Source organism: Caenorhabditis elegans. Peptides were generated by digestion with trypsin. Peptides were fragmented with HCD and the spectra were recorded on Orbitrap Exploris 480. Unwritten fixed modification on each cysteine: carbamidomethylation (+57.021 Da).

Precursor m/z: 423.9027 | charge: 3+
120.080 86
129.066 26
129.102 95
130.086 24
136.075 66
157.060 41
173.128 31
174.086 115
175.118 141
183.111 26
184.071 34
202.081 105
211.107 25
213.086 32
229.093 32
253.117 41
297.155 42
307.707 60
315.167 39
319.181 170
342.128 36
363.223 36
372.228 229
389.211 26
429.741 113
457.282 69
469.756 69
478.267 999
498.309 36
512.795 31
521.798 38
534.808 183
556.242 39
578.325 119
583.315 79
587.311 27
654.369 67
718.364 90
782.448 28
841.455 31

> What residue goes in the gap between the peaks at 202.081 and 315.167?
The gap comes to 113.086. The residue that fits is leucine or isoleucine (L/I), residue mass 113.084.

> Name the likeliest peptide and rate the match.
NSLPDEVAIRR
Estimated confidence: secure

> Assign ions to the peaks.
a2 174.09; y1 175.12; b2-H2O 184.07; b2 202.08; internal PD 213.09; b3-H2O 297.16; y5²⁺ 307.71; b3 315.17; y8³⁺ 319.18; internal PDE 342.13; y6-H2O²⁺ 363.22; y6²⁺ 372.23; y7²⁺ 429.74; y8-NH3²⁺ 469.76; y8²⁺ 478.27; y4-NH3 498.31; y9²⁺ 534.81; y10²⁺ 578.33; y7-NH3 841.46